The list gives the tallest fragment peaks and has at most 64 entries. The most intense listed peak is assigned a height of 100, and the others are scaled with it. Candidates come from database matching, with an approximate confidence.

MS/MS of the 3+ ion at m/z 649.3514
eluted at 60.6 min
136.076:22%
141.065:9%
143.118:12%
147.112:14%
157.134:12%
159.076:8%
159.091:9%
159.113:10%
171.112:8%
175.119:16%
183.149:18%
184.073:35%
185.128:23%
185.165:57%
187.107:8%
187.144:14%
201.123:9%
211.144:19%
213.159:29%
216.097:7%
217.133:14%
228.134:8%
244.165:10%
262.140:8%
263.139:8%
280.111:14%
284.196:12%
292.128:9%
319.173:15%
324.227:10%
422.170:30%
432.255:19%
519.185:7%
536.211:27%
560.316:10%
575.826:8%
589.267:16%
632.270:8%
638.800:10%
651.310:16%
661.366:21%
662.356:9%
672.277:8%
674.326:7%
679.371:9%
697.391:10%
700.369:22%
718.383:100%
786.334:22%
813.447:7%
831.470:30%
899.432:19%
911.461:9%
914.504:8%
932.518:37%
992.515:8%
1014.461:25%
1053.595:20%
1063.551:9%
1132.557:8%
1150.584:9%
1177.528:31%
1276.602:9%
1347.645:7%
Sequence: VSPLLASQSMTIGTQIGSR
Match confidence: 0.99
Runners-up: none in contention
Calculated monoisotopic mass: 1945.0303 Da | Intensity explained: 31% | Bond coverage: 11 of 18 | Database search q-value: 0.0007 | Observed mass: 1945.032 Da | Termini: one end was not made by the enzyme | Residues whose order the peaks leave open: V1-S2, P3-Q8, G17-S18
Ions assigned:
175.12  y1
319.17  y3
432.26  y4
560.32  y5
661.37  y6
718.38  y7
831.47  y8
932.52  y9
1063.55  y10
1150.58  y11
187.11  b2
700.37  y7-H2O
914.50  y9-H2O
159.11  a2
324.23  internal PLL

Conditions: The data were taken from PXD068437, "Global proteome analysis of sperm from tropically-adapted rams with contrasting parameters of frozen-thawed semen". organism=Ovis aries. Protease used: trypsin. Instrument of acquisition: Q Exactive Plus.